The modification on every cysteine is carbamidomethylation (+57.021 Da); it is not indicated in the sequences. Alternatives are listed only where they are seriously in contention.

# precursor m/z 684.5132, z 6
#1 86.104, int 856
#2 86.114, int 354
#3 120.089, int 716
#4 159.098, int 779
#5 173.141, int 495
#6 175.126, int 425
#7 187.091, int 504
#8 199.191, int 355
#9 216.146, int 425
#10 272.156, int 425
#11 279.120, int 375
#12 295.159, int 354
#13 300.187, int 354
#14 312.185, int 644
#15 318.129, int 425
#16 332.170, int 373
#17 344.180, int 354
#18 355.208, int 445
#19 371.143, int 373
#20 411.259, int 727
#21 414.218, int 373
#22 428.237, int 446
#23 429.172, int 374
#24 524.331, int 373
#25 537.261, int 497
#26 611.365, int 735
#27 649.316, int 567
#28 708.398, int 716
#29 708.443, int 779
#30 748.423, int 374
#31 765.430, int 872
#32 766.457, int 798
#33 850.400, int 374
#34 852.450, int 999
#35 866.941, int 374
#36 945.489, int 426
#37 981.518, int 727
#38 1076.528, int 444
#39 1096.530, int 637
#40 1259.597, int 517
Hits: {"YSVWVGGSILASLSTFQQM(+15.99)WISKQEYDESGPSIVHR": 0.55}
Annotation: 524.33 y(4); 611.37 y(5); 748.42 y(7)-NH3; 765.43 y(7); 981.52 y(9); 1096.53 y(10); 1259.60 y(11)

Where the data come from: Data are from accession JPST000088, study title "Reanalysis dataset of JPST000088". The origin of the sample is Homo sapiens. Digestion: trypsin. Acquisition was done on TripleTOF 5600.